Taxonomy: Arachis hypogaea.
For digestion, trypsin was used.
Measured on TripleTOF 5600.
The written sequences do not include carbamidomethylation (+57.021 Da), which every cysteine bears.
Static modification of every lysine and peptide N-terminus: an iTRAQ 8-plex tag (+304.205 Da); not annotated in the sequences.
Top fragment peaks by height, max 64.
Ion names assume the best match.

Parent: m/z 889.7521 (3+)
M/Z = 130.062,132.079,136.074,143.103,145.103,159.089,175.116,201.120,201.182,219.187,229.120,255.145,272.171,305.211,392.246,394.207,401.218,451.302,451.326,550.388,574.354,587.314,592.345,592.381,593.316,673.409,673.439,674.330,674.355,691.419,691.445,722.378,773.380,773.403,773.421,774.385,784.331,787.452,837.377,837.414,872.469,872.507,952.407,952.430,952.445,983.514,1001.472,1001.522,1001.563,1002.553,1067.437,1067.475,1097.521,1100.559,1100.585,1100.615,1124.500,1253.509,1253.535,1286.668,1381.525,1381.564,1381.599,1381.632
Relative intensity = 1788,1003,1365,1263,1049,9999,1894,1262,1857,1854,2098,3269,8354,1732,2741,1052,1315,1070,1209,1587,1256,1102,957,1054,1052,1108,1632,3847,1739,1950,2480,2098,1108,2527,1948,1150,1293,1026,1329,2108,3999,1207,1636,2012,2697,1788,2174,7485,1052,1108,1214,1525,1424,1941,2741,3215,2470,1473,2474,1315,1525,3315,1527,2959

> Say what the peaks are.
  159.089 imm. W
  175.116 y1
  229.120 internal VE
  255.145 y2-NH3
  272.171 y2
  305.211 tag ion
  392.246 b1
  401.218 y3
  593.316 b4
  674.330 y5
  773.403 y6
  837.377 b6
  872.469 y7
  952.407 b7
  983.514 y8-H2O
  1001.522 y8
  1067.437 b8
  1100.585 y9
  1253.509 b10
  1286.668 y10
  1381.564 b11

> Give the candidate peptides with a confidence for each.
1) SGGSEDDN(deam)GEQWVEVVSWEPR [98%]

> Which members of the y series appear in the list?
y1, y2, y3, y5, y6, y7, y8, y9 and y10.

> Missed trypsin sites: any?
No, none.